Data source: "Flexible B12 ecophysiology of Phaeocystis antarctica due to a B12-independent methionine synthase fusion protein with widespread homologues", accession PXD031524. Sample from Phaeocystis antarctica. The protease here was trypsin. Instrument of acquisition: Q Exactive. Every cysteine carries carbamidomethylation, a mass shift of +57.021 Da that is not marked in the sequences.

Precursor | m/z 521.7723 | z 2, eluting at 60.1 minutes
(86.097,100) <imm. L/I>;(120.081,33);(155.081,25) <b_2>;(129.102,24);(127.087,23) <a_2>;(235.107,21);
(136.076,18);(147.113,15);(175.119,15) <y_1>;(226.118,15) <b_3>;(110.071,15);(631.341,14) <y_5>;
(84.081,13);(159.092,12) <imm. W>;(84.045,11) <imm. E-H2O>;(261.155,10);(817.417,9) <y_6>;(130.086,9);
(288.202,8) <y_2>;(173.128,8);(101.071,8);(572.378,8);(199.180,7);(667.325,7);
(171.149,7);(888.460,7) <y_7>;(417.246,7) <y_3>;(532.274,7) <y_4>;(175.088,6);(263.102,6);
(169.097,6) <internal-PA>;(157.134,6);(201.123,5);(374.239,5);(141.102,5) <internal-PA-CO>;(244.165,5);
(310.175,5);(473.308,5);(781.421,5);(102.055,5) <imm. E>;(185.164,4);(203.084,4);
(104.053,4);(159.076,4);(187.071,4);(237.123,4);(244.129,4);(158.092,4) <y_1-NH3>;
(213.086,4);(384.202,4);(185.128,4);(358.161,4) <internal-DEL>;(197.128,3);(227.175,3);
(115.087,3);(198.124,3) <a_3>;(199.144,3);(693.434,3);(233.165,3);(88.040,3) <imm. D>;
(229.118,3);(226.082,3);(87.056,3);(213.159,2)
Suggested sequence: GPAWVDELR (99%)
Molecular formula: C47H71N13O14 | Bond coverage: 7 of 8 | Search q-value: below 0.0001 | Precursor neutral mass: 1041.530 Da | Residues the ladder does not order: G1-P2